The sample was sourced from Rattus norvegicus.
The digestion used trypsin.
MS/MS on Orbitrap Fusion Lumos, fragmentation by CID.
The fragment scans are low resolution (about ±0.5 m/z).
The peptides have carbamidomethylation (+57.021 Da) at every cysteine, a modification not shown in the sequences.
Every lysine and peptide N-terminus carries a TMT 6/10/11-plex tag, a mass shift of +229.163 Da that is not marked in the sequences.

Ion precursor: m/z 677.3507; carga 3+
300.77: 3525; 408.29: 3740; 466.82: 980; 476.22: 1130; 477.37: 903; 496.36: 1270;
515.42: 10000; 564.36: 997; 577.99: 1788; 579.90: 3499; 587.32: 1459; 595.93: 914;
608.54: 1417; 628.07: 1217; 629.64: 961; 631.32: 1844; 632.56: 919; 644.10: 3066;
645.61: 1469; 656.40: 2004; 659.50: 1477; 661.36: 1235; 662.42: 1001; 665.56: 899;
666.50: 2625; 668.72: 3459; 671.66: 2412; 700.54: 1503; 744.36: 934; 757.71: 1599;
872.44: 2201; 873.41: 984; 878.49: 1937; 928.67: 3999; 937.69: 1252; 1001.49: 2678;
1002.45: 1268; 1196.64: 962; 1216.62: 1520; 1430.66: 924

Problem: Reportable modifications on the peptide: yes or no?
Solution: None to report.

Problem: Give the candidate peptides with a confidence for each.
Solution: RVDNLSDEGALNINDR (prob. 0.99)

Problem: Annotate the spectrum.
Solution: 300.77: b3(2+); 408.29: y7(2+); 515.42: b7(2+); 579.90: b8(2+); 608.54: b9(2+); 631.32: y5; 644.10: b10(2+); 671.66: parent-18(3+); 700.54: b11(2+); 744.36: y6; 757.71: b12(2+); 872.44: y8; 873.41: y8 13C; 928.67: b15(2+); 1001.49: y9; 1002.45: y9 13C; 1430.66: y13

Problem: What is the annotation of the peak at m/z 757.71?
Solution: m/z 757.71 is assigned as b12(2+), that is, the first 12 residues (RVDNLSDEGALN), charge 2+.

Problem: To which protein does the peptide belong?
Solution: SEC24 homolog A, COPII coat complex component (Sec24a, D3ZZA8), residues 944 to 959.

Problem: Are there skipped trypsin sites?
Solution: The chain stayed uncut after R1, which makes 1.

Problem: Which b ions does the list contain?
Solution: b3, b7, b8, b9, b10, b11, b12 and b15.